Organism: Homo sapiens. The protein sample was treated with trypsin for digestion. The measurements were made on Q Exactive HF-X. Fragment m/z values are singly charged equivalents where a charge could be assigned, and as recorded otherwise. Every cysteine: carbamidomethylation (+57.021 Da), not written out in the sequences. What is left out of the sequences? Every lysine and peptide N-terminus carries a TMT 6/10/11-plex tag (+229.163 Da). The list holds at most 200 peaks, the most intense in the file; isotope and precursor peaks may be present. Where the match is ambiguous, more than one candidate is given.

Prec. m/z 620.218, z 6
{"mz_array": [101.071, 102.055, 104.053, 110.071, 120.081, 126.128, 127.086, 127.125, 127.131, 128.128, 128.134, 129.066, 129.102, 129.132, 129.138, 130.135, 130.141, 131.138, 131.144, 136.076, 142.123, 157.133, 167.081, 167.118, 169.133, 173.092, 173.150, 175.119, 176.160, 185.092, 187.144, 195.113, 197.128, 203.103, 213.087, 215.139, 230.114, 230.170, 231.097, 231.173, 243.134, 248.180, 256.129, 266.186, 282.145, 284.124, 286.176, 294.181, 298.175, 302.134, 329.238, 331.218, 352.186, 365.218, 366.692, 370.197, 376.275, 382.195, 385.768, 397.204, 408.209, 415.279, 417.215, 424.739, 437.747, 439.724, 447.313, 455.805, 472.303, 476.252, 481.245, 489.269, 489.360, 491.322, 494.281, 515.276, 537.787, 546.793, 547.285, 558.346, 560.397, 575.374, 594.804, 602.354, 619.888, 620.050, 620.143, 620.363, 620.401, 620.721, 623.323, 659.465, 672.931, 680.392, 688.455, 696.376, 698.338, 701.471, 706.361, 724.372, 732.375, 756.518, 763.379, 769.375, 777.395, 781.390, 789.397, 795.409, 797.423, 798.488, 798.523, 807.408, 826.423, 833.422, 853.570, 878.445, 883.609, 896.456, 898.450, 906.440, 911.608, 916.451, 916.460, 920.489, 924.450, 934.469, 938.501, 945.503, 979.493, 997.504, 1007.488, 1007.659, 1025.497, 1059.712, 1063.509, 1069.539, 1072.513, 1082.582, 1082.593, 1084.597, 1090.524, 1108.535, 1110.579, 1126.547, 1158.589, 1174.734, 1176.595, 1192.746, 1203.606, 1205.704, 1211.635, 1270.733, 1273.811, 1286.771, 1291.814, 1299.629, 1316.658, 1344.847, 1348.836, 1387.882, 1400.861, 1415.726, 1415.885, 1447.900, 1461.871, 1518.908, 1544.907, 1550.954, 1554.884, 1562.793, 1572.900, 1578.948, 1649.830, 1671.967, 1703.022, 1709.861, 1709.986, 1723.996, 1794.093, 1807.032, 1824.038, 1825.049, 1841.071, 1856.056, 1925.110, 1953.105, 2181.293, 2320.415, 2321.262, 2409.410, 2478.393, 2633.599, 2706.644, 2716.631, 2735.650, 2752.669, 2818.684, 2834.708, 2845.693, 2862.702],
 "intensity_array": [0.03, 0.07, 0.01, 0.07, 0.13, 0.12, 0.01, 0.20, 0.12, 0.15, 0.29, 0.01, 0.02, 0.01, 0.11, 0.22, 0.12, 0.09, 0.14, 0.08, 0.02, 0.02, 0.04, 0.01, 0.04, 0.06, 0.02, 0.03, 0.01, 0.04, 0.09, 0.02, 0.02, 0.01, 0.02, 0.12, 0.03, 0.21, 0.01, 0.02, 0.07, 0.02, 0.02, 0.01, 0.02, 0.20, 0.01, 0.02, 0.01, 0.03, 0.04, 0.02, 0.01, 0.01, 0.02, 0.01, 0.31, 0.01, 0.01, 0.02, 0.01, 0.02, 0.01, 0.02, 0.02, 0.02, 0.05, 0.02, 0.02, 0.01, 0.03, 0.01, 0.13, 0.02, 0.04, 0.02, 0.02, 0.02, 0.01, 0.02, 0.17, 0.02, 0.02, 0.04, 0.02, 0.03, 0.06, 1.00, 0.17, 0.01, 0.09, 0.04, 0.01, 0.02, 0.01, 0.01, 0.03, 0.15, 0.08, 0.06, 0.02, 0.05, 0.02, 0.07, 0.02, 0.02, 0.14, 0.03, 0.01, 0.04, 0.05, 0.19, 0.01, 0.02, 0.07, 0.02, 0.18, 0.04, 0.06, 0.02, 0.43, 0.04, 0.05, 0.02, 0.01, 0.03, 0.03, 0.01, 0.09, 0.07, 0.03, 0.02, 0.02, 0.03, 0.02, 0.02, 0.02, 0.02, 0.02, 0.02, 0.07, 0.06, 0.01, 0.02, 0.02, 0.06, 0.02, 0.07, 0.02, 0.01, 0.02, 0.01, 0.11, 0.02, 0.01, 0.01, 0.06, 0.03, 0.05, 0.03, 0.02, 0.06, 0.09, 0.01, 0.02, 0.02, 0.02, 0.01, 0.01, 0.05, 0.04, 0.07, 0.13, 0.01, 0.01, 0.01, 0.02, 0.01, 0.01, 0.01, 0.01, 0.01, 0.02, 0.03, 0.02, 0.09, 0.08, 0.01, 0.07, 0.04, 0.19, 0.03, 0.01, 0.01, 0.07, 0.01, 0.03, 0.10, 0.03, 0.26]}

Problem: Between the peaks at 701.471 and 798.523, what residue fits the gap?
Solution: That is a gap of 97.052, so it matches proline (P) (residue mass 97.053).

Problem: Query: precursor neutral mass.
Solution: Subtract 1.00728 from the m/z and multiply the result by 6: 3715.264 Da.

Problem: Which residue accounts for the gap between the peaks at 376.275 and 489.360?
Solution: It works out to 113.085, which fits leucine or isoleucine (L/I) (residue mass 113.084).

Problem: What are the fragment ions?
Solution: y1 (376.275), y2 (489.360), y3 (560.397), y4 (659.465), y5 (756.518), y6 (853.570), y7²⁺ (491.322), b2 (701.471), b3 (798.523), b4 (911.608), b7 (1192.746), b8 (1291.814), b9 (1348.836), b10 (1447.900), b17 (2735.650), b21²⁺ (1578.948), b7-H2O (1174.734), b8-H2O (1273.811), b18-H2O (2845.693), a4 (883.609), internal PPS (282.145), internal PPV (294.181), internal PPVA (365.218), imm. Q (101.071), imm. E (102.055), tag ion (230.170), reporter (126.128), reporter (127.125), reporter (127.131), reporter (128.128), reporter (128.134), reporter (129.132), reporter (129.138), reporter (130.135), reporter (130.141), reporter (131.138), reporter (131.144), tag ion M+1 (231.173)

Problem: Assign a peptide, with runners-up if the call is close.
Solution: KNPLPPSVGVVDKKEETQPPVALK
Posterior probability: 99%
Alternative assignments: none close